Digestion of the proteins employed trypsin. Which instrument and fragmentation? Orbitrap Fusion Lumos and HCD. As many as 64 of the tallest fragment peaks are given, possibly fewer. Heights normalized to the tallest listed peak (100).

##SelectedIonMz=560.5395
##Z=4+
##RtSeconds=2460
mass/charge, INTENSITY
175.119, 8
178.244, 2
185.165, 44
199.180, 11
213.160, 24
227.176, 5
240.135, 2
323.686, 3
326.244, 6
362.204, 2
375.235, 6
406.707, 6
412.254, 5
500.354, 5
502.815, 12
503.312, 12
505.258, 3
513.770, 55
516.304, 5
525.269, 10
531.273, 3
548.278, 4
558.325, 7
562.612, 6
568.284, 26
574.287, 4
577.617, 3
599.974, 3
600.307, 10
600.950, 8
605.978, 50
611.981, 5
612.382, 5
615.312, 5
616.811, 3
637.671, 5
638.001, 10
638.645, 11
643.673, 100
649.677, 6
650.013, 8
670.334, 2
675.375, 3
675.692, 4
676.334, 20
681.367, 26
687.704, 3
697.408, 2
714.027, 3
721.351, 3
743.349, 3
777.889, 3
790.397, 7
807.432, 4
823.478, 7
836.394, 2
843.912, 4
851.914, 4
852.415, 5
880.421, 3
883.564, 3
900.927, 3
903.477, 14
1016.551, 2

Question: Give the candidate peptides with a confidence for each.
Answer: VLLLEANRHS[+79.9663]PGPERDLSR, probability 0.99

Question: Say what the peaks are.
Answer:
ion	m/z
y1	175.119
y3	375.235
y5++	323.686
y9++	513.770
y14++	836.394
y15+++	600.950
y16+++	638.645
y17+++	676.334
y18+++	714.027
b2	213.160
b3	326.244
y9-NH3++	505.258
y10-H3PO4++	548.278
y11-H3PO4++	616.811
y15-H3PO4++	851.914
b10-H3PO4++	558.325
a2	185.165
y15-H3PO4++ isotope	852.415

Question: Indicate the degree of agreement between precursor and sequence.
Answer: The deviation from the calculated m/z of 560.5390 is +0.8 ppm.

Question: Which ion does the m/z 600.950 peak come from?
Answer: The signal at m/z 600.950 corresponds to y15+++, namely the last 15 residues (EANRHSPGPERDLSR), charge 3+.

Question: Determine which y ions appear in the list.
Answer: y1, y3, y5, y9, y14, y15, y16, y17 and y18.

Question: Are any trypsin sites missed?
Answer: Count: 2. Location: after R8 and R15.